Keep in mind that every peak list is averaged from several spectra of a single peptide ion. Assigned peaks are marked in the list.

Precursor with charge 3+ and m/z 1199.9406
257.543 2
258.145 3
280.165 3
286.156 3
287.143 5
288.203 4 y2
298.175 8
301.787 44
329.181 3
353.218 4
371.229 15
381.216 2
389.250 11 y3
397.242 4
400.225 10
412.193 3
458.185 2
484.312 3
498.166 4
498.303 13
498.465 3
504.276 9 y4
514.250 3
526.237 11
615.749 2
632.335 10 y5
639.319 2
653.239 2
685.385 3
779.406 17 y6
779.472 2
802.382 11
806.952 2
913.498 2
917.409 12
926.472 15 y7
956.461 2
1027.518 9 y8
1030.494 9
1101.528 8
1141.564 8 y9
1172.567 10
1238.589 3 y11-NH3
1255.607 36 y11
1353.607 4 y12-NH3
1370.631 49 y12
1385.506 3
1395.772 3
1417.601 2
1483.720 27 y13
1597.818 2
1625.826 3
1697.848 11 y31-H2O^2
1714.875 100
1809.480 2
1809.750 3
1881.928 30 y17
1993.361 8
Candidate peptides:
* GAGTDAAIDSLKPYLDKGDIIIDGGNTFFQDTIR (0.90)
Formula: C159H249N41O54; Calculated monoisotopic mass: 3596.7999 Da; Explained intensity: 42%; Cleavages seen: 12 of 33; Protein match: 6-phosphogluconate dehydrogenase, decarboxylating (gnd, P00350); Position in protein: 77-110; Residues the ladder does not order: G1-K17, G18-I21, I33-R34

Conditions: Organism: Escherichia coli. Spectra were acquired by HCD fragmentation.